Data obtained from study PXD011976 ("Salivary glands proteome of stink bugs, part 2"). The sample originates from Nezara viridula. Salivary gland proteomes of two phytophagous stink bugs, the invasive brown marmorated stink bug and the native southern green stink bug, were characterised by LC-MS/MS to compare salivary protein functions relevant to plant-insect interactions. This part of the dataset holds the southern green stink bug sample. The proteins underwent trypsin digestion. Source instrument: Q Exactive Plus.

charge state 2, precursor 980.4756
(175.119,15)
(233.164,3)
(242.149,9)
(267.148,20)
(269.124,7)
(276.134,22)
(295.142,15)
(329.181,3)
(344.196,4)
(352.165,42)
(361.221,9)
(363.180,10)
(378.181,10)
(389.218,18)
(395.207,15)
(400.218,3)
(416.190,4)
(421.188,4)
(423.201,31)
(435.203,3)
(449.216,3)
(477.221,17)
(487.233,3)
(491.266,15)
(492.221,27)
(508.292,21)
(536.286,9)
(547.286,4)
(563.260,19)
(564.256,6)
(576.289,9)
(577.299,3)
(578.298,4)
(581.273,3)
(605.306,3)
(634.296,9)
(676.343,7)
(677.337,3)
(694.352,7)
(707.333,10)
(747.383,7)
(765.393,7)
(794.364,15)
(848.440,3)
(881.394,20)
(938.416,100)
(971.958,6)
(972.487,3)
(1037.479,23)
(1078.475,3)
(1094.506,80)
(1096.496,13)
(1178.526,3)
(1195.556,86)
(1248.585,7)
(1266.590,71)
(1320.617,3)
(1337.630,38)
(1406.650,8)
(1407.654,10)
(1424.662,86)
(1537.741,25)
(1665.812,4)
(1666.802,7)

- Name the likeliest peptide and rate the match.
  FFGALSAATGVGSSMVNGMR
ID confidence: 0.99

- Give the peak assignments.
  y1 = 175.119 | GAL internal = 242.149 | a2 = 267.148 | FGA internal = 276.134 | b2 = 295.142 | GALS internal = 329.181 | b3 = 352.165 | y3 = 363.180 | FGAL internal = 389.218 | a4 = 395.207 | b4 = 423.201 | y4 = 477.221 | a5 = 508.292 | b5 = 536.286 | y5 = 576.289 | b6-H2O = 605.306 | b7-H2O = 676.343 | b7 = 694.352 | y6 = 707.333 | b8-H2O = 747.383 | b8 = 765.393 | y7 = 794.364 | y8 = 881.394 | y9 = 938.416 | precursor-NH3^2 = 971.958 | y10 = 1037.479 | y11 = 1094.506 | y12-NH3 = 1178.526 | y12 = 1195.556 | y13-H2O = 1248.585 | y13 = 1266.590 | y14 = 1337.630 | y15-H2O = 1406.650 | y15-H2O M+1 = 1407.654 | y15 = 1424.662 | y16 = 1537.741 | y18 = 1665.812 | y18 M+1 = 1666.802

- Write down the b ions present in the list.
  b2, b3, b4, b5, b7 and b8.

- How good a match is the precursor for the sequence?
  Theoretical m/z 980.4744; mass error +1.2 ppm.

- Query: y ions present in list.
  y1, y3, y4, y5, y6, y7, y8, y9, y10, y11, y12, y13, y14, y15, y16 and y18.